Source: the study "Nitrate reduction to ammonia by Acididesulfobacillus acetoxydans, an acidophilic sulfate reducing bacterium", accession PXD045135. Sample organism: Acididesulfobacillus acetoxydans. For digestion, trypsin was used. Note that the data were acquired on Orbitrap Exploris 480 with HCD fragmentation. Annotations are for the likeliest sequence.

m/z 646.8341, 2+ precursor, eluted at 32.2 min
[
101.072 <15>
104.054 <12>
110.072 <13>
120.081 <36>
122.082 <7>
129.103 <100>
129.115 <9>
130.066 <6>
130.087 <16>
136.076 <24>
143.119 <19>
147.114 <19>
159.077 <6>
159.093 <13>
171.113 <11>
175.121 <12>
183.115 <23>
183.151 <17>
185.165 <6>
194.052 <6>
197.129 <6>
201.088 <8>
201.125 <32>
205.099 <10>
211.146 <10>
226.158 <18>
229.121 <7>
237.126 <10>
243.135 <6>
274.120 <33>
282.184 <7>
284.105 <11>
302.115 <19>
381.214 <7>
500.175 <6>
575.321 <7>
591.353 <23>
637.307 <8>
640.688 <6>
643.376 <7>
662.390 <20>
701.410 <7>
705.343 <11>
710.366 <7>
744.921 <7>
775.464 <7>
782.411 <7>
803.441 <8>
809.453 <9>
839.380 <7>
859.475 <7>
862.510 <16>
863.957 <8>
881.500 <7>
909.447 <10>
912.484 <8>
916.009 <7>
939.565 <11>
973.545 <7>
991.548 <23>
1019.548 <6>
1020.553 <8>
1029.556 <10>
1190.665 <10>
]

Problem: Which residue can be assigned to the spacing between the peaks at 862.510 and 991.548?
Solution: Observed 129.038, residue mass 129.043, matched to glutamate (E).

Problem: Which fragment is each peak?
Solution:
147.11  y1
381.21  y3
591.35  y5
662.39  y6
862.51  y8
991.55  y9
302.12  b2
129.10  y1-H2O
130.09  y1-NH3
201.13  y2-NH3
973.55  y9-H2O
284.11  b2-H2O
500.18  b4-H2O
274.12  a2
282.18  IAP internal
136.08  immonium Y
159.09  immonium W

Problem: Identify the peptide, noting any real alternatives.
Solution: {"DWESIAPLYAK": "99%"}